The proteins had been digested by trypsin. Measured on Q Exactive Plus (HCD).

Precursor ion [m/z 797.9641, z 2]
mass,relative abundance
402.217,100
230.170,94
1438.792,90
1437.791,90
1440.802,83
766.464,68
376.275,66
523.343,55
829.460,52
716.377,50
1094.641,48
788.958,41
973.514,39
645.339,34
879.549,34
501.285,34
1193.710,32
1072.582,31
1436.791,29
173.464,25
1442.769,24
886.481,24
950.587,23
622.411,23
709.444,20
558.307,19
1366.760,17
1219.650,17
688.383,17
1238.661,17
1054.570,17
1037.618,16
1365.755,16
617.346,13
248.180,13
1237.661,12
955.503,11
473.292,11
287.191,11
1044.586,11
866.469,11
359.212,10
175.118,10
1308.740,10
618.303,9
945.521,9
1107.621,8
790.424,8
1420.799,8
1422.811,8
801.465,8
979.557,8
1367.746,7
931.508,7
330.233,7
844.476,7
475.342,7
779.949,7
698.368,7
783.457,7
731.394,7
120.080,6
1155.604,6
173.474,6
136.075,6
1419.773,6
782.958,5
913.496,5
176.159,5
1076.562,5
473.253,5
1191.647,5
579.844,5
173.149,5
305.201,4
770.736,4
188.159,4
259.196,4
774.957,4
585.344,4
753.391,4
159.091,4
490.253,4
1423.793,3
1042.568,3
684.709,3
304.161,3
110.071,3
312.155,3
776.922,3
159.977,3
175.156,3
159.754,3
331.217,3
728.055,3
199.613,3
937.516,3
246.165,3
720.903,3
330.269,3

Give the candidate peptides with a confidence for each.
(tmt)-GDVGSALGSVFK(tmt) (very strong)

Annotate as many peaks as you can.
120.080 Imm-F, 230.170 cleaved tag, 259.196 a1, 287.191 b1, 376.275 y1, 402.217 b2, 473.292 a3, 501.285 b3, 523.343 y2, 558.307 b4, 617.346 a5, 622.411 y3, 645.339 b5, 688.383 a6, 698.368 b6-H2O, 709.444 y4, 716.377 b6, 766.464 y5, 788.958 precursor-H2O^2, 801.465 a7, 829.460 b7, 879.549 y6, 886.481 b8, 945.521 a9, 950.587 y7, 955.503 b9-H2O, 973.514 b9, 1037.618 y8, 1044.586 a10, 1054.570 b10-H2O, 1072.582 b10, 1094.641 y9, 1191.647 a11, 1193.710 y10, 1219.650 b11, 1308.740 y11

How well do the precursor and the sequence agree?
Error +0.3 ppm vs. calculated m/z 797.9639.